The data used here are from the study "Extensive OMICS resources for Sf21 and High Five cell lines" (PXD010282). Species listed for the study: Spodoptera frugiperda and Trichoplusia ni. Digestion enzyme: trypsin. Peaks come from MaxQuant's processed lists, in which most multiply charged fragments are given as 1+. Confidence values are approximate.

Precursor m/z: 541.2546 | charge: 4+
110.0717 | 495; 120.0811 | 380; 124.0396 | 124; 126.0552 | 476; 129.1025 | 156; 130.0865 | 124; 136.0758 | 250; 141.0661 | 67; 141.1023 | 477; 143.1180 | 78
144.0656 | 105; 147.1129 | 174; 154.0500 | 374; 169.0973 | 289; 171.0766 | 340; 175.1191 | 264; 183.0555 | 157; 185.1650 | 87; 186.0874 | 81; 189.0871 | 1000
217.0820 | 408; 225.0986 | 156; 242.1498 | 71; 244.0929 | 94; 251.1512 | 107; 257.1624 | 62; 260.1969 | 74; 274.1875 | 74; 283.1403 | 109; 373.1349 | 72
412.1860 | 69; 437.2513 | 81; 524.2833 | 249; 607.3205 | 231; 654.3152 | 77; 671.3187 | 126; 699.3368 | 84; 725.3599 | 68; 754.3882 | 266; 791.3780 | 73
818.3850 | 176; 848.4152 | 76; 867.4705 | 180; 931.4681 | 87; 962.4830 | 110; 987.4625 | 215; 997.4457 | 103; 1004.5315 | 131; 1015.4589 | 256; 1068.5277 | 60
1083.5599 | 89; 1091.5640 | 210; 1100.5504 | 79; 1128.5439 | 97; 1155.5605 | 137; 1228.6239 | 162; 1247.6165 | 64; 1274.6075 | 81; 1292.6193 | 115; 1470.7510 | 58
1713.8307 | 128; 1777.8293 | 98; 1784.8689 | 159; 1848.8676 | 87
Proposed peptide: SEPANEELHSHLFM[Oxidation]SYVR
How sure: almost certain, 99%
Chemical formula: C94H140N26O31S
Calculated monoisotopic mass: 2160.9899 Da
Precursor error: -0.3 ppm
Share of listed intensity explained: 54%
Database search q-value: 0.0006
Precursor neutral mass: 2160.989 Da
Order not shown by the fragments: S1-E2, N5-L8
Fragment ions:
* 110.0717 = immonium H
* 120.0811 = immonium F
* 136.0758 = immonium Y
* 175.1191 = y1
* 189.0871 = a2
* 217.0820 = b2
* 257.1624 = y2-NH3
* 274.1875 = y2
* 283.1403 = int PAN
* 373.1349 = int NEE
* 437.2513 = y3
* 524.2833 = y4
* 607.3205 = y5-CH4SO
* 671.3187 = y5
* 754.3882 = y6-CH4SO
* 818.3850 = y6
* 867.4705 = y7-CH4SO
* 931.4681 = y7
* 1004.5315 = y8-CH4SO
* 1068.5277 = y8
* 1091.5640 = y9-CH4SO
* 1155.5605 = y9
* 1228.6239 = y10-CH4SO
* 1274.6075 = y10-H2O
* 1292.6193 = y10
* 1470.7510 = y12-CH4SO
* 1713.8307 = y14-CH4SO
* 1777.8293 = y14
* 1784.8689 = y15-CH4SO
* 1848.8676 = y15